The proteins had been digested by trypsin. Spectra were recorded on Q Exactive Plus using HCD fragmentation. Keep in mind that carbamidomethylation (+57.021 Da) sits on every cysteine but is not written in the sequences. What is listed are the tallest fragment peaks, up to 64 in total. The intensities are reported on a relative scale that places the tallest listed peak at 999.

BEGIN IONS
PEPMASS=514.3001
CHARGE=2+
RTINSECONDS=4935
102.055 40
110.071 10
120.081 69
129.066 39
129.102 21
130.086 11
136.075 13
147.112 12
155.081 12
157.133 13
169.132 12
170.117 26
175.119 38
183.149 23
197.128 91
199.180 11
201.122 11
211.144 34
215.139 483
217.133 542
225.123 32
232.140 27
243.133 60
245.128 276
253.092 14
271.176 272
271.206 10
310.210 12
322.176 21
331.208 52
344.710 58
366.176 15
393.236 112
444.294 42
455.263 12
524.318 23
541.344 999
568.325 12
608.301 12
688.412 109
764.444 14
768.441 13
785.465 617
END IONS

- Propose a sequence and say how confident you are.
  EIPFPLVGR [near certain]

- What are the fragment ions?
  y1+ 175.119
y2+ 232.140
y3+ 331.208
y4+ 444.294
y5+ 541.344
y5++ 271.176
y6+ 688.412
y6++ 344.710
y7+ 785.465
y7++ 393.236
b2+ 243.133
y5-NH3+ 524.318
y7-NH3+ 768.441
b2-H2O+ 225.123
b3-H2O+ 322.176
a1+ 102.055
a2+ 215.139
internal IP-CO 183.149
internal IP 211.144
internal PF-CO 217.133
internal PF 245.128
internal PLV 310.210
internal IPFP 455.263
immonium F 120.081

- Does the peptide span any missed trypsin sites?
  Zero.

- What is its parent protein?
  Rab-GAP TBC domain-containing protein (Mp_7g15660, A0AAF6C018), residues 373 to 381 (shared; other genes: 1).